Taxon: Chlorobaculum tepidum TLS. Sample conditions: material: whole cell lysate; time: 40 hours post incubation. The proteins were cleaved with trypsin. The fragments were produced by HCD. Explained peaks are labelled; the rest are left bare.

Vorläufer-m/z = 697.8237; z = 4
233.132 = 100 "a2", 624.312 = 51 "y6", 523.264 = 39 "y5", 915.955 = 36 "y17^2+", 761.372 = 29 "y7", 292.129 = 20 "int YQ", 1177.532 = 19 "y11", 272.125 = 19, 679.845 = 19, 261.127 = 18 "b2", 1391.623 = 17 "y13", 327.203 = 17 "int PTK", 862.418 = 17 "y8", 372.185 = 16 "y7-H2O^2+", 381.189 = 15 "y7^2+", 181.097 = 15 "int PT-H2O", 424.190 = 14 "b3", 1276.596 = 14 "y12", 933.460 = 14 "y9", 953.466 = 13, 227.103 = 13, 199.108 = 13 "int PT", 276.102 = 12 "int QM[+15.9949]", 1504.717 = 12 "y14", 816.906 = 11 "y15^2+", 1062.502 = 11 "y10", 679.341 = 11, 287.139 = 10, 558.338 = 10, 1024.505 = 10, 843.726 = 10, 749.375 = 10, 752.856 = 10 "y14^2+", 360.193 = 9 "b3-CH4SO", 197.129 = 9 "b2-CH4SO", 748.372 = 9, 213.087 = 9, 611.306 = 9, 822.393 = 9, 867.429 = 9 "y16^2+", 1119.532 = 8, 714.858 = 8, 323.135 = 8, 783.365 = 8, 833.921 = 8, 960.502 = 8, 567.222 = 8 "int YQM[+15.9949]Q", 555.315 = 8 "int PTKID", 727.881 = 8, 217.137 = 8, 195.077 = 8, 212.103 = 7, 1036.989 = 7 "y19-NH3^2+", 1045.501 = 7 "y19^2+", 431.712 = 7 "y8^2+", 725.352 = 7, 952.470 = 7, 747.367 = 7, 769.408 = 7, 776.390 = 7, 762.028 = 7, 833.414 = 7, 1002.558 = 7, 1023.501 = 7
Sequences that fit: {"M[+15.9949]IYQM[+15.9949]QMPTKIDVDEATHTGSFGR": "leaning", "M[+15.9949]IYQMQM[+15.9949]PTKIDVDEATHTGSFGR": "doubtful"}
Species: Chlorobaculum tepidum